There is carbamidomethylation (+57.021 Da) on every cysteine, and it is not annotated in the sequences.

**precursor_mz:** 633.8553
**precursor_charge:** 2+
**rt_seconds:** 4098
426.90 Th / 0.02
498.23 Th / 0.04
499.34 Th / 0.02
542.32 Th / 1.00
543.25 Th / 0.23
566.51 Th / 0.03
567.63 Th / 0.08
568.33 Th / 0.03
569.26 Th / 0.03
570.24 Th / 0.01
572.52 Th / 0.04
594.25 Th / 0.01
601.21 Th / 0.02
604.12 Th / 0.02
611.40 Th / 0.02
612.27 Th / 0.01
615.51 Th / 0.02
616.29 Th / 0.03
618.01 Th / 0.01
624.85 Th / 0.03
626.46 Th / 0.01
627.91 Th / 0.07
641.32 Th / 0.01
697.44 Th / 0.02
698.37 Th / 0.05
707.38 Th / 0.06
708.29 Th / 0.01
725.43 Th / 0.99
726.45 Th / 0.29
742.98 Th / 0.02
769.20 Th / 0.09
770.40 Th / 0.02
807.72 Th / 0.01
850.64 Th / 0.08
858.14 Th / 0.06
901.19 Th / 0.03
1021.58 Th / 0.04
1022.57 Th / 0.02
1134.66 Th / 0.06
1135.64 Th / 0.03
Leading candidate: VVADIAGVPAQIN
Confidence in the match: very high, 99%
Mods: none | Molecular formula: C56H95N15O18 | Monoisotopic mass: 1265.6980 Da | Intensity explained: 79% | Cleavages seen: 5 of 12 | Protein match: Small ribosomal subunit protein uS3 (rpsC, P0A7V5) | Measured neutral mass: 1265.696 Da
Annotation: 498.23: b5, 499.34: b5 iso1, 542.32: y5, 543.25: y5 iso1, 569.26: b6, 570.24: b6 iso1, 624.85: precursor-H2O²⁺, 698.37: y7, 707.38: b8-H2O, 708.29: b8-H2O iso1, 725.43: b8, 726.45: b8 iso1, 1021.58: b11, 1022.57: b11 iso1, 1134.66: b12, 1135.64: b12 iso1

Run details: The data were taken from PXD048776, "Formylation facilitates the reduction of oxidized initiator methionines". Species: Escherichia coli. Recorded for this sample: method: C18 nanoLC, Orbitrap Fusion Lumos, positive mode, DDA CID. The proteins were cleaved with trypsin. Fragmentation technique: CID. Fragment masses are of low resolution, good to about 0.5 m/z.